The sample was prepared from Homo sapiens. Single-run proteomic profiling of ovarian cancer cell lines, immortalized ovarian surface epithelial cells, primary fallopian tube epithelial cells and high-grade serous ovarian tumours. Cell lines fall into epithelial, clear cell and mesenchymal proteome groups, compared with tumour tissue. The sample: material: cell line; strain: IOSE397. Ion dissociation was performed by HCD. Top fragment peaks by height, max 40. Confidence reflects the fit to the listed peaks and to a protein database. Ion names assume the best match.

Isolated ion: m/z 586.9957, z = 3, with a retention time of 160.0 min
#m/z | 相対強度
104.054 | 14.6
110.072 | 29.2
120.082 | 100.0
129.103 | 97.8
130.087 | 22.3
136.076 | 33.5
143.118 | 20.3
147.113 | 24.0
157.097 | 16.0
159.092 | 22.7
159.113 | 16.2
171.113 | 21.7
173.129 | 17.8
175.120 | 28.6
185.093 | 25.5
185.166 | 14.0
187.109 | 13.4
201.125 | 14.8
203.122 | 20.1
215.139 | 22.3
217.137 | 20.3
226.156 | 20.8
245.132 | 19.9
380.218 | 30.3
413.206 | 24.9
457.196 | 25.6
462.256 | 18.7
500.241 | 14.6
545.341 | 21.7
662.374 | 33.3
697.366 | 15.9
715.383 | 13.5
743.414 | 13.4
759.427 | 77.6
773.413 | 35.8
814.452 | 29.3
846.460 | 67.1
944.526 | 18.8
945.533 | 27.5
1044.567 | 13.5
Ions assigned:
* 147.113 = y1
* 462.256 = y4
* 662.374 = y6
* 759.427 = y7
* 380.218 = y7^2+
* 846.460 = y8
* 945.533 = y9
* 226.156 = b2
* 157.097 = b3^2+
* 743.414 = b7
* 814.452 = b8
* 129.103 = y1-H2O
* 130.087 = y1-NH3
* 715.383 = y14-NH3^2+
* 143.118 = internal-VA-CO
* 159.113 = internal-SV-CO
* 171.113 = internal-VA
* 173.129 = internal-SL-CO
* 185.093 = internal-SP
* 187.109 = internal-SV
* 201.125 = internal-SL
* 217.137 = internal-PF-CO
* 245.132 = internal-PF
* 413.206 = internal-PSLD
* 120.082 = Imm-F
Proposed peptides:
* PKSPFSVAVSPSLDLSK [99%]
Modifications: none
Molecular formula: C80H131N19O25
Monoisotopic mass: 1757.9564 Da
Matched intensity: 70%
Taxon: Homo sapiens
Neutral mass: 1757.965 Da
Order not shown by the fragments: P1-K2, P4-V7, S12-L13, D14-S16